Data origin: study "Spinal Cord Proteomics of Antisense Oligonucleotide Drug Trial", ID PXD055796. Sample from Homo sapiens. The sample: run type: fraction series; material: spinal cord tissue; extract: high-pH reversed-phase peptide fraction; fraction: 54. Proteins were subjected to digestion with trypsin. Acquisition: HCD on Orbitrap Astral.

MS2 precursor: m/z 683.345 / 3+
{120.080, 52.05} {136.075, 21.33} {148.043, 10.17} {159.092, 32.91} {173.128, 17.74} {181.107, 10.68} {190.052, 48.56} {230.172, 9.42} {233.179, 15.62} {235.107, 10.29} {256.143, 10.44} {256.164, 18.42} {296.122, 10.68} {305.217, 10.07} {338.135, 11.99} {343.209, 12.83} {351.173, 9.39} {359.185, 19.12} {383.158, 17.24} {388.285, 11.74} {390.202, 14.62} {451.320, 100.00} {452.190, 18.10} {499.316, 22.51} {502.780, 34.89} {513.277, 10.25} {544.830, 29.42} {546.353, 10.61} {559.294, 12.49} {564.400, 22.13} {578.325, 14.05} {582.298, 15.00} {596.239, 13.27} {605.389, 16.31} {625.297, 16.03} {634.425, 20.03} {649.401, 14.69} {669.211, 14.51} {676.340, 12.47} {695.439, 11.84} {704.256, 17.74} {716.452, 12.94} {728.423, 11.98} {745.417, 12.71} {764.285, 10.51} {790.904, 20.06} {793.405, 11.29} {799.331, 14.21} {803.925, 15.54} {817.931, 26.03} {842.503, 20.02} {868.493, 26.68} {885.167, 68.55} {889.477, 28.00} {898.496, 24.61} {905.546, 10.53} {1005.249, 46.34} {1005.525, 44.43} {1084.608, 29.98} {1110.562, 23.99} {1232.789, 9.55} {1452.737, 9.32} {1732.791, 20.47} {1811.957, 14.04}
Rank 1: [+42.0106]-M[+15.9949]NPESSIFIEDYLK[+304.2071]
Conf.: probable
Could also be: n/a
Formula: C86[13C]7H143N17[15N]2O30S; Theoretical neutral mass: 2047.0145 Da; Explained intensity: 26%; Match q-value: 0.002; Precursor neutral mass: 2047.013 Da; Order not fixed by the main ion series: N2-S6, I7-F8, I9-E10, D11-Y12
Ions assigned:
- 120.08: immonium F
- 136.08: immonium Y
- 190.05: b1
- 390.20: internal FIE
- 451.32: y1
- 564.40: y2
- 704.26: b6
- 799.33: b7-H2O
- 842.50: y4
- 1084.61: y6